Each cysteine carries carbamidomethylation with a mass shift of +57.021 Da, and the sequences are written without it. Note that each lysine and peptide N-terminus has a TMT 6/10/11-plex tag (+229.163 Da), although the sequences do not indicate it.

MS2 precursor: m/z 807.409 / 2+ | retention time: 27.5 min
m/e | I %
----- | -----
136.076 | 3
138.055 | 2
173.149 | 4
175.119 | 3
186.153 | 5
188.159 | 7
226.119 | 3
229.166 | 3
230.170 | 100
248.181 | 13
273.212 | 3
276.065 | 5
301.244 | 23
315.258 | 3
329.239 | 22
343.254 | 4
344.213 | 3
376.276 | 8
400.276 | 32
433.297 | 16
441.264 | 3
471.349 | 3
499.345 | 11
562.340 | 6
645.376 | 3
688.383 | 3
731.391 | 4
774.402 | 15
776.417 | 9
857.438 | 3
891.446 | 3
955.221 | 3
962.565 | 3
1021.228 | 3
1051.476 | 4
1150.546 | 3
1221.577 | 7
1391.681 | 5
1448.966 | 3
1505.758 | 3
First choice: VAVCDM(ox)MEGK
ID confidence: 55%
Runners-up: VAVCDMM(ox)EGK (40%)
The fragments leave the site open.
From protein: Ubiquitin-conjugating enzyme E2 Z (Ube2z, Q3B7D1); Protein positions: 253-262; Protein's organism: Rattus norvegicus; Neutral mass: 1612.803 Da
What each peak is (first sequence):
whole tag: 230.170
a1: 301.244
b1: 329.239
y1: 376.276
b2: 400.276
y2: 433.297
a3: 471.349
b3: 499.345
y3: 562.340
b5: 774.402
y5-CH4SO: 776.417
b6-CH4SO: 857.438
y6-CH4SO: 891.446
y7-CH4SO: 1051.476
y8-CH4SO: 1150.546
y9-CH4SO: 1221.577

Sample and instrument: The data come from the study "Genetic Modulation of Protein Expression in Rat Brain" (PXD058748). The specimen is from Rattus norvegicus. Experimental condition: material: whole brain. Digestion: trypsin. Precursors were fragmented using HCD; instrument: Orbitrap Fusion.